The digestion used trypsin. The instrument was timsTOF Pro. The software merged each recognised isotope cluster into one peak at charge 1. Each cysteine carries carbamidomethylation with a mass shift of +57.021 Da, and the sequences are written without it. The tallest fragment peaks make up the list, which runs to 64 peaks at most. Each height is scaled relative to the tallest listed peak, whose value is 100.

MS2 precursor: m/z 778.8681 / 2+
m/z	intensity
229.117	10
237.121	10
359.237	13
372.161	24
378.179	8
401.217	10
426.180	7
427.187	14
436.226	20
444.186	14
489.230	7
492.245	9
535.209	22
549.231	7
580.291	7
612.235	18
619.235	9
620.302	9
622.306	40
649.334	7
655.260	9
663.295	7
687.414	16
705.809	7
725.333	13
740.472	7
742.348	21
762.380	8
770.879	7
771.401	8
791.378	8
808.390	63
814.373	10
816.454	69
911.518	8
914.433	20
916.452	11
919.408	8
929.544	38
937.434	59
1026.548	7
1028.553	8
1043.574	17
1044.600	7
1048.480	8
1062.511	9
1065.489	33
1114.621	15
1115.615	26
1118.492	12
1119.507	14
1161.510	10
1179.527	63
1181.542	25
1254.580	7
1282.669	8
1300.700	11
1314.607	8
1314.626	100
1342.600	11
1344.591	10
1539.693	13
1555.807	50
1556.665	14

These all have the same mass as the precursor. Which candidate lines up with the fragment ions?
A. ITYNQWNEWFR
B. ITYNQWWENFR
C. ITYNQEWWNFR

Candidate C. Matching the b and y ions to the spectrum gives 6 for A, 7 for B and 9 for C.

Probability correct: 99%
Peak annotations:
436.226 → y3
622.306 → y4
808.390 → y5
937.434 → y6
1065.489 → y7
1179.527 → y8
1342.600 → y9
492.245 → b4
620.302 → b5
919.408 → y6-H2O
1048.480 → y7-NH3
1161.510 → y8-H2O
663.295 → y9-NH3++
426.180 → int(QEW-H2O)
444.186 → int(QEW)